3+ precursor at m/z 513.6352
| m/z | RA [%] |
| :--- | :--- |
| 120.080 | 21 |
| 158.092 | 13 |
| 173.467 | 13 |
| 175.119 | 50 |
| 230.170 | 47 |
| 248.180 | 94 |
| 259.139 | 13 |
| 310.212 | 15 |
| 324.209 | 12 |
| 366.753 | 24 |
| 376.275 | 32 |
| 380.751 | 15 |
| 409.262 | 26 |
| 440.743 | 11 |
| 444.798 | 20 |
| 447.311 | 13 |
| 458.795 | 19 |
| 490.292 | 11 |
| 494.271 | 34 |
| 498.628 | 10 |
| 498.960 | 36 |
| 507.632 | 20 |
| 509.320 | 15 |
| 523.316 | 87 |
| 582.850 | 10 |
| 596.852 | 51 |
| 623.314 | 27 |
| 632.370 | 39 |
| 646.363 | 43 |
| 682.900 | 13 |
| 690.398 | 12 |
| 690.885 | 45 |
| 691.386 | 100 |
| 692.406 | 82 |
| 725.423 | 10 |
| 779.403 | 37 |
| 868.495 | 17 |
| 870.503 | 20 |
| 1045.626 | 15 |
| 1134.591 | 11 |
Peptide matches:
1) [TMT6plex]-SLK[TMT6plex]EEFATR (confidence 99%)
Mods: a TMT 6/10/11-plex tag on the N-terminus and a TMT 6/10/11-plex tag on K3
Formula: C63[13C]8H117N15[15N]2O20
Error: -2.1 ppm
Organism: Chaetomium thermophilum
Neutral mass: 1537.884 Da
Order not fixed by the main ion series: S1-E4
Fragment assignments:
- F immonium, 120.080
- y1-NH3, 158.092
- y1, 175.119
- tag ion, 230.170
- y2-NH3, 259.139
- b4++, 458.795
- y4, 494.271
- p-H2O+++, 507.632
- b5++, 523.316
- b6++, 596.852
- y5, 623.314
- b7++, 632.370
- b8++, 682.900
- b5, 1045.626

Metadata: Sample from Thermochaetoides thermophila. Sample details: strain: CGMCC 3.17990; material: mycelium; medium: CCM medium; time: 3 days growth; temperature: 30, 50 and 55 °C mixed in one TMT set; fraction: 8. The proteins had been digested by trypsin. The peptide ions were fragmented by HCD; the mass spectrometer was Q Exactive Plus.